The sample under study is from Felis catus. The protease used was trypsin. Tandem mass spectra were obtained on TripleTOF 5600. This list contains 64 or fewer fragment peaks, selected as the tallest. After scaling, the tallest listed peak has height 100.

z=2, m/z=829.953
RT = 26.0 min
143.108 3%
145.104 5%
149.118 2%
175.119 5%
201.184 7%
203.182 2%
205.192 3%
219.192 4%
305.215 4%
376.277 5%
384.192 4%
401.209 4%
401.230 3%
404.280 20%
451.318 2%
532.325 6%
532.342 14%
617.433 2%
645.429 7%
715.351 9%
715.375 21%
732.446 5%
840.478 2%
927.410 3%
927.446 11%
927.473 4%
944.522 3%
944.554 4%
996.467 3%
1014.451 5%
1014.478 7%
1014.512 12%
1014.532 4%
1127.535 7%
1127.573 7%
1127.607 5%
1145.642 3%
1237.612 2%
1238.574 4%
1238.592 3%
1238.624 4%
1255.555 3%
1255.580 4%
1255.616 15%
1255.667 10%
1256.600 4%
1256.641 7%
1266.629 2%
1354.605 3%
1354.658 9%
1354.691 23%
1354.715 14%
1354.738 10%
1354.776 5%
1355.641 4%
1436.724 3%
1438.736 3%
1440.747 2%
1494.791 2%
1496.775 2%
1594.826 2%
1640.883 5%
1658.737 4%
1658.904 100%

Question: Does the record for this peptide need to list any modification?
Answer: Modified: yes (an iTRAQ 8-plex tag on the N-terminus).

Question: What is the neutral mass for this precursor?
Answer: 1657.891 Da, found by subtracting 1.00728 from the m/z and multiplying the difference by 2.

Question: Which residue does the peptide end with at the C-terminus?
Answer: Arginine [R].

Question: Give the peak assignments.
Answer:
  175.12 y1
  401.21 y3
  715.38 y7
  927.45 y9
  1014.48 y10
  1127.57 y11
  1255.62 y12
  404.28 b1
  532.34 b2
  645.43 b3
  732.45 b4
  944.52 b6
  384.19 y3-NH3
  996.47 y10-H2O
  1237.61 y12-H2O
  1238.59 y12-NH3
  1014.53 b7-NH3
  1127.61 b9-H2O
  376.28 a1
  617.43 a3

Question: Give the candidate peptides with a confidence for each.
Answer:
1) (itraq8)-VQISPDSGGLPER | 0.99

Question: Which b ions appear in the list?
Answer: b1, b2, b3, b4 and b6.

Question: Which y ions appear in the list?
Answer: y1, y3, y7, y9, y10, y11 and y12.